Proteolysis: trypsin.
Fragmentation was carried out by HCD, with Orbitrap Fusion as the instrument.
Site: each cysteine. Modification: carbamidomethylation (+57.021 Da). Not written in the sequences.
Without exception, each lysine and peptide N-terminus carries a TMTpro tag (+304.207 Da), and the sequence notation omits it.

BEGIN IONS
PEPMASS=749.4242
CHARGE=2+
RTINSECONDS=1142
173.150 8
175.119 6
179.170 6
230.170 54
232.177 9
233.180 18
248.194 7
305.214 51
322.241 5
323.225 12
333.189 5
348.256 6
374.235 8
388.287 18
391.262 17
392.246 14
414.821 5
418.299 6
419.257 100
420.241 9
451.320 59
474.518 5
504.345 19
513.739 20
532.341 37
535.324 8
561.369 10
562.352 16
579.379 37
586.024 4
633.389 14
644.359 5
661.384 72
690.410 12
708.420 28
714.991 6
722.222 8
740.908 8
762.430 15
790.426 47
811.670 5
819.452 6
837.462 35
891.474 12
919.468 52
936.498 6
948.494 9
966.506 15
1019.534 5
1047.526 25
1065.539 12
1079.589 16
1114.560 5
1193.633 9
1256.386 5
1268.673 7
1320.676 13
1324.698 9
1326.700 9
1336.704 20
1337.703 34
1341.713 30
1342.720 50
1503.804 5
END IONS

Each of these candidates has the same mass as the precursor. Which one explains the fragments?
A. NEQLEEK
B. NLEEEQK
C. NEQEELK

B, which is NLEEEQK.

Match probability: 99%
Fragment matches: 419.257: b1+; 661.384: b3+; 451.320: y1+; 919.468: b5+; 305.214: cleaved tag; 790.426: b4+; 532.341: b2+; 579.379: y2+; 837.462: y4+; 708.420: y3+; 1047.526: b6+; 504.345: a2+; 391.262: a1+; 1079.589: y6+; 562.352: y2-NH3+; 762.430: a4+; 966.506: y5+; 633.389: a3+; 690.410: y3-H2O+; 891.474: a5+; 561.369: y2-H2O+; 948.494: y5-H2O+; 740.908: prec-NH3++; 819.452: y4-H2O+; 1019.534: a6+; 644.359: b3-NH3+